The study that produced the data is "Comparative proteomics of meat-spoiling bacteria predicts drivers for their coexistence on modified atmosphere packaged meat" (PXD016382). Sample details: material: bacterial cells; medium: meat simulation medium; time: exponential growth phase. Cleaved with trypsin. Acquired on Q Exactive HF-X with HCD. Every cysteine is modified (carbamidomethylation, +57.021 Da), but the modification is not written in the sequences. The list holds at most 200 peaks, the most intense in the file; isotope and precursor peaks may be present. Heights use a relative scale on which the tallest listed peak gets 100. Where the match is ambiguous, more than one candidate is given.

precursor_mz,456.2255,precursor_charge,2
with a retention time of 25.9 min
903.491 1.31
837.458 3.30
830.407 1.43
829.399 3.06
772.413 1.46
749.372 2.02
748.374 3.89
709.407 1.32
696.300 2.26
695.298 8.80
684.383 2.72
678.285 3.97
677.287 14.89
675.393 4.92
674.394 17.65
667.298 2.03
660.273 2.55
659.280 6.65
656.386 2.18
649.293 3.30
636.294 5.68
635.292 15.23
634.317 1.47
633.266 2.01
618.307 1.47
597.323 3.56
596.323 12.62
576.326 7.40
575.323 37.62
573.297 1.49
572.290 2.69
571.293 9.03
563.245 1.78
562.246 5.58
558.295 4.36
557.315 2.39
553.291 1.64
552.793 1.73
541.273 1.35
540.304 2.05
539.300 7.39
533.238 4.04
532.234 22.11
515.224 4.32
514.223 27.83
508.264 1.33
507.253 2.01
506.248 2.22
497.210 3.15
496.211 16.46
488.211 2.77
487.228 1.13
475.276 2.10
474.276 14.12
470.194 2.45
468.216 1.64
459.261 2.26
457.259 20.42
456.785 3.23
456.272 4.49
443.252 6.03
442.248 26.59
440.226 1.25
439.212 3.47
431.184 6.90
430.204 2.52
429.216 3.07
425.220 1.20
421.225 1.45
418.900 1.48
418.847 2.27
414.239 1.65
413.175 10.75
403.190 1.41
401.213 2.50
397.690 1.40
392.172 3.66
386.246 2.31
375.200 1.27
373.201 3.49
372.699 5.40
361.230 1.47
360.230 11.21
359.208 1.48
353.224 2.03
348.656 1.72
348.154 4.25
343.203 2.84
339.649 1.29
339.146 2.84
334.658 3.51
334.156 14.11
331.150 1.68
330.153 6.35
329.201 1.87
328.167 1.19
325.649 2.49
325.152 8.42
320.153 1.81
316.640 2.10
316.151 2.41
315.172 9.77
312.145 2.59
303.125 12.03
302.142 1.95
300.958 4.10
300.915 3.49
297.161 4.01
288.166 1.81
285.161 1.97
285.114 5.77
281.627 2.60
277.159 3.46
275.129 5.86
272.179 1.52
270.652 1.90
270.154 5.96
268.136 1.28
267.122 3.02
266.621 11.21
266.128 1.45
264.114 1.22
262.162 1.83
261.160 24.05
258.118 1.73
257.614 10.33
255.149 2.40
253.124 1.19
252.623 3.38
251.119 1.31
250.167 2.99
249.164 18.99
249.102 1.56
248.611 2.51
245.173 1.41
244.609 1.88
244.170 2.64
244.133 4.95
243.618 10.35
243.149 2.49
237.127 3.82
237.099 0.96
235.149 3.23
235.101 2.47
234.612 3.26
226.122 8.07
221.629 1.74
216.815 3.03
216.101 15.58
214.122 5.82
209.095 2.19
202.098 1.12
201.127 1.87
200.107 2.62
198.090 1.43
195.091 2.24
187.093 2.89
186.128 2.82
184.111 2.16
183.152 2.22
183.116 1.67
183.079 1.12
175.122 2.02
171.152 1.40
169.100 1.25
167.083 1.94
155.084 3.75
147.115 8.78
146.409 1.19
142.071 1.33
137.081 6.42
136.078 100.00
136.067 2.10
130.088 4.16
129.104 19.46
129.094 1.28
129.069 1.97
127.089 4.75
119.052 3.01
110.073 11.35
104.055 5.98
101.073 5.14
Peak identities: y1 = 175.12, y2 = 272.18, y3 = 359.21, y4 = 506.25, y5 = 635.29, y6 = 748.37, b2 = 277.16, y2-17 = 255.15, y4-64 = 442.25, y5-64 = 571.29, y6-64 = 684.38, a2 = 249.16, imm(M) = 104.06, imm(Y) = 136.08, imm(Y) isotope = 137.08, a2 isotope = 250.17, y4-64 isotope = 443.25, y5-64 isotope = 572.29, y5-64 2nd isotope = 573.30, y5 isotope = 636.29, y6 isotope = 749.37
Peptide call: YIEM[Oxidation]SPR
Posterior probability: 0.95
Modified residues: oxidation on M4
Chemical formula: C39H62N10O13S
Calculated mass: 910.4219 Da
Error: +16.0 ppm
Share of listed intensity explained: 23%
Protein match: Putative sugar-phosphate epimerase/isomerase (iolH, A0A1D2KWU2)
Protein's organism: Brochothrix thermosphacta
Precursor neutral mass: 910.436 Da
Stretches of unproven order: none